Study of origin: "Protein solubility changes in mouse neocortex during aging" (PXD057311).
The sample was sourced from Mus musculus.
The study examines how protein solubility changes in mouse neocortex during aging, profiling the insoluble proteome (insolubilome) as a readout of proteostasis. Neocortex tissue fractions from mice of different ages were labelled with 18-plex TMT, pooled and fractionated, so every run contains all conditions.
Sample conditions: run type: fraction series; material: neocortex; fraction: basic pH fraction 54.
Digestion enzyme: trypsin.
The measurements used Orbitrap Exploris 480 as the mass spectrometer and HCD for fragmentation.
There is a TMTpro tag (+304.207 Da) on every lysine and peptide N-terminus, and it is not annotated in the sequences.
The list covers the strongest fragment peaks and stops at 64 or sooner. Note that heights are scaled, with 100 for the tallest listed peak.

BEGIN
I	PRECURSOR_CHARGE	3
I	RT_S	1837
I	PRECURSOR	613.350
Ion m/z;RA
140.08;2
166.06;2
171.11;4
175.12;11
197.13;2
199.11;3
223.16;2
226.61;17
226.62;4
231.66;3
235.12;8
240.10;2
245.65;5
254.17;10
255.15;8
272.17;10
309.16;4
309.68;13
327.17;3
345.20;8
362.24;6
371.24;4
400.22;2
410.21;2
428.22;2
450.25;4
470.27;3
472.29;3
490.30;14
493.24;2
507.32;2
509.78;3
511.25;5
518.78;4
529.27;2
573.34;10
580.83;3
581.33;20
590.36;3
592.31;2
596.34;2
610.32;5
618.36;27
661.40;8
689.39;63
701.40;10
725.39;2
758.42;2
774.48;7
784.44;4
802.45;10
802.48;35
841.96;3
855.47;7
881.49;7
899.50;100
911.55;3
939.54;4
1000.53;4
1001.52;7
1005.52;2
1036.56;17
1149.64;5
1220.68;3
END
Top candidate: GQQALHPTQTTVPR 99%
Mods: only the fixed ones | Theoretical neutral mass: 1837.0131 Da | Explained intensity: 75% | Protein: Proline rich 36 (Prr36, E9PV26) | Protein positions: 313-326 | Species: Mus musculus
Interpreted peaks:
175.12,y1 +R
272.17,y2 +P
371.24,y3 +V
472.29,y4 +T
573.34,y5 +T
701.40,y6 +Q
802.45,y7 +T
899.50,y8 +P
450.25,y8^2
1036.56,y9 +H
518.78,y9^2
1149.64,y10 +L
1220.68,y11 +A
362.24,b1 +G
490.30,b2 +Q
618.36,b3 +Q
689.39,b4 +A
802.48,b5 +L
939.54,b6 +H
470.27,b6^2
255.15,y2-NH3
784.44,y7-H2O
881.49,y8-H2O
509.78,y9-H2O^2
725.39,b11-H2O^2
590.36,a3
661.40,a4
774.48,a5
911.55,a6
171.11,int. PT-CO
197.13,int. VP
199.11,int. PT
235.12,int. HP
309.16,int. PTQ-H2O
327.17,int. PTQ
428.22,int. PTQT
529.27,int. PTQTT